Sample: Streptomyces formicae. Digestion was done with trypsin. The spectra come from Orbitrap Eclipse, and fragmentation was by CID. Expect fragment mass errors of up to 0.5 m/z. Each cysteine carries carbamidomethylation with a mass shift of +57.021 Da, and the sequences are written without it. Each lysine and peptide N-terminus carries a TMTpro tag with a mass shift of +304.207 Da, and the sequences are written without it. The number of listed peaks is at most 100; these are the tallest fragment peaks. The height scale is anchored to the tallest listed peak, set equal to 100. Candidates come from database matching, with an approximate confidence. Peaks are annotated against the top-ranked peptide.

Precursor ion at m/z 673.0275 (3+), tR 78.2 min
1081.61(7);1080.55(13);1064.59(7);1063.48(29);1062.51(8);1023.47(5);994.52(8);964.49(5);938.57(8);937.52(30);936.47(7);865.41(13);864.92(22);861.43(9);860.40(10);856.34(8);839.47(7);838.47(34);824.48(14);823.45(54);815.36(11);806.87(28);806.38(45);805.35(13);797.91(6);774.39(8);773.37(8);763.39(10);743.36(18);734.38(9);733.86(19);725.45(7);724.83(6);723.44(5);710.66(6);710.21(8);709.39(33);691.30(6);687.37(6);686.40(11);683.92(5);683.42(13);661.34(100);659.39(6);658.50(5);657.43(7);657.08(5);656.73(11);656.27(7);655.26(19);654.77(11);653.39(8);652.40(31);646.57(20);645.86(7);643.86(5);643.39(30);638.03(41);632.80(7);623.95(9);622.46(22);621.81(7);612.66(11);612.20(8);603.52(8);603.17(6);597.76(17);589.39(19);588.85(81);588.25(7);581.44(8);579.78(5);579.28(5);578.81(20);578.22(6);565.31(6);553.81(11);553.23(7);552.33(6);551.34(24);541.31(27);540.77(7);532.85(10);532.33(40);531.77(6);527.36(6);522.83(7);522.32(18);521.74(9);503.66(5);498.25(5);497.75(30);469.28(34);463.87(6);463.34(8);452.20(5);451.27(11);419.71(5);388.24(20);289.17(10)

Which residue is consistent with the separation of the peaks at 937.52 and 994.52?
The distance between the peaks is 57.00, which fits the residue mass of glycine (G), 57.02.

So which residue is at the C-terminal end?
The residue is arginine (R).

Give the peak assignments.
- 289.17: y2
- 388.24: y3
- 540.77: y10(2+)
- 551.34: y4
- 552.33: y4 M+1
- 588.85: b9-18(2+)
- 597.76: b9(2+)
- 652.40: y5 or b3
- 683.42: y13(2+) or b11(2+)
- 709.39: y6
- 710.21: y6 M+1
- 723.44: b4
- 733.86: b12(2+)
- 806.38: y7-17 or b13-18(2+)
- 815.36: b13(2+)
- 823.45: y7
- 824.48: y7 M+1
- 838.47: b5
- 839.47: b5 M+1
- 864.92: b14(2+)
- 936.47: y8
- 937.52: b6
- 938.57: b6 M+1
- 994.52: b7
- 1023.47: y9
- 1080.55: y10

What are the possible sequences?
{"FTVADVGSLNGTYVNR": "confident, 99%"}

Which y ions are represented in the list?
y2, y3, y4, y6, y7, y8, y9 and y10.